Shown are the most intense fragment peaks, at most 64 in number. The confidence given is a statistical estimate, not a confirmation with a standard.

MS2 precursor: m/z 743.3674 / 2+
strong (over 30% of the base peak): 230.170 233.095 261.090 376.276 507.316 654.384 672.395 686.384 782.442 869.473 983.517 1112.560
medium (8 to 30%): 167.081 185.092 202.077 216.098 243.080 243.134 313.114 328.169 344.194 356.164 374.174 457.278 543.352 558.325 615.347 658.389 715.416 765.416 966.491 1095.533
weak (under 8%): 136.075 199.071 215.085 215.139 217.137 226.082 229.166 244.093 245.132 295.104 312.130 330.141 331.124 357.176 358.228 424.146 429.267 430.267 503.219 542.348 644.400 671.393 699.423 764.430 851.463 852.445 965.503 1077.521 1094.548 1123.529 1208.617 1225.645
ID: EMIENSQFMK[TMT6plex]
Match probability: 0.99
PTMs: a TMT 6/10/11-plex tag on K10; Elemental formula: C61[13C]4H105N14[15N]O20S2; Calculated mass: 1484.7206 Da; Mass error: -0.3 ppm; Matched intensity: 69%; Cleavages seen: 8 of 9; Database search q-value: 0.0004; Precursor neutral mass: 1484.720 Da
Matched peaks: {"376.276": "y1 +K[TMT6plex]", "507.316": "y2 +M", "654.384": "y3 +F", "782.442": "y4 +Q", "869.473": "y5 +S", "983.517": "y6 +N", "1112.560": "y7 +E", "1225.645": "y8 +I", "261.090": "b2 +EM", "374.174": "b3 +I", "503.219": "b4 +E", "764.430": "y4-H2O", "765.416": "y4-NH3", "851.463": "y5-H2O", "852.445": "y5-NH3", "965.503": "y6-H2O", "966.491": "y6-NH3", "1094.548": "y7-H2O", "1095.533": "y7-NH3", "1208.617": "y8-NH3", "243.080": "b2-H2O", "356.164": "b3-H2O", "233.095": "a2", "215.139": "int. IE-CO", "216.098": "int. SQ", "217.137": "int. MI-CO", "226.082": "int. EN-H2O", "243.134": "int. IE", "244.093": "int. EN", "245.132": "int. MI", "312.130": "int. NSQ-H2O", "313.114": "int. ENS-H2O", "330.141": "int. NSQ", "331.124": "int. ENS", "357.176": "int. IEN", "230.170": "whole tag"}

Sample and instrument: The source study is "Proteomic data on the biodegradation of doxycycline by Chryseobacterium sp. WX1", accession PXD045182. The sample under study is from Chryseobacterium sp. P567. Sample conditions: strain: WX1; material: cells; time: 24 h; medium: doxycycline degradation medium. Digestion of the proteins employed trypsin. The measurements used Orbitrap Exploris 480 as the mass spectrometer and HCD for fragmentation.